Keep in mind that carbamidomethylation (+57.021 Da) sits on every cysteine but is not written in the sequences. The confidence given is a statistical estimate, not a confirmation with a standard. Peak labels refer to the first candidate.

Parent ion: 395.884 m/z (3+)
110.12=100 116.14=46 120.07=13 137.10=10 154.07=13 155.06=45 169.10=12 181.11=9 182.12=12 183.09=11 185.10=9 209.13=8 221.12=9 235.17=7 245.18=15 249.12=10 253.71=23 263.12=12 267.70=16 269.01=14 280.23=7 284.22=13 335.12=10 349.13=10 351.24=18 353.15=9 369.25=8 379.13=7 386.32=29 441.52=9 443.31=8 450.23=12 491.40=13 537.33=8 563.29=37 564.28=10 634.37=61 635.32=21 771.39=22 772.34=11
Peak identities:
| m/z | ion |
|---|---|
| 110.12 | imm. H |
| 116.14 | y1 |
| 169.10 | y2-H2O |
| 182.12 | b2-H2O |
| 267.70 | b5-H2O 2+ |
| 269.01 | b3-H2O |
| 284.22 | y3 |
| 386.32 | y7 2+ |
| 450.23 | y4 |
| 491.40 | b9-H2O 2+ |
| 563.29 | y5 |
| 564.28 | y5 M+1 |
| 634.37 | y6 |
| 635.32 | y6 M+1 |
| 771.39 | y7 |
| 772.34 | y7 M+1 |
Likeliest peptide: QASQHALR[Label:13C(6)15N(4)]PAP [99%]
Calculated monoisotopic mass: 1184.6290 Da | Backbone bonds with an ion: 6 of 10 | From protein: Protein unc-13 homolog D (UNC13D, Q70J99) | Taxon: Homo sapiens

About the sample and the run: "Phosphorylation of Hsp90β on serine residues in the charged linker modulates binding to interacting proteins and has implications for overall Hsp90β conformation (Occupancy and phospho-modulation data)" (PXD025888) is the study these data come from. Taxon: Homo sapiens. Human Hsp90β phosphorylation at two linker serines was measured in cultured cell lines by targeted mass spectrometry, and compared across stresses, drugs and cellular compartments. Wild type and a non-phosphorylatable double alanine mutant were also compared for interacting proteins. The measurements were made on Orbitrap Fusion. The fragment scans are low resolution (about ±0.5 m/z).